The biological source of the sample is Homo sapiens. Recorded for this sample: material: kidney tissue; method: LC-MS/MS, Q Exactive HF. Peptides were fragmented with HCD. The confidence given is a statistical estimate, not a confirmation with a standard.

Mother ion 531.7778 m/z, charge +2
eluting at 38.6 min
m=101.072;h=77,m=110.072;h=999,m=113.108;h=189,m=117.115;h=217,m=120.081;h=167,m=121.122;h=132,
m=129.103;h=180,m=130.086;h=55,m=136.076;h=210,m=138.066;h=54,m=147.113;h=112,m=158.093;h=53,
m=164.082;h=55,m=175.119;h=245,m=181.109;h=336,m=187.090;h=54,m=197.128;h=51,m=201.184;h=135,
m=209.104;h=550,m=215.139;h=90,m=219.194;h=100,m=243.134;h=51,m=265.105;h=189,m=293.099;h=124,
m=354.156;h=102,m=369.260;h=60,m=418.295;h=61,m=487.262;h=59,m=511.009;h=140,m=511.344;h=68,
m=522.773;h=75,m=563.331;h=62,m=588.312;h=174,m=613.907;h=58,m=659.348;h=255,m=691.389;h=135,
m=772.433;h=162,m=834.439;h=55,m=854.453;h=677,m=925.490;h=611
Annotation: 175.119 y1 | 563.331 y4 | 691.389 y5 | 854.453 y6 | 925.490 y7 | 209.104 b2 | 158.093 y1-NH3 | 354.156 b3-H2O | 181.109 a2 | 522.773 p-H2O²⁺ | 101.072 immonium Q | 110.072 immonium H | 120.081 immonium F | 136.076 immonium Y
Hits:
* HAYQQFLR (prob. 0.99)
Mods: none; Elemental formula: C49H71N15O12; Theoretical neutral mass: 1061.5407 Da; Share of listed intensity explained: 60%; Bonds covered: 5 of 7; Source protein: Spectrin beta chain, non-erythrocytic 1 (SPTBN1, Q01082); Residues: 1169-1176; Order taken from the database: Q5-L7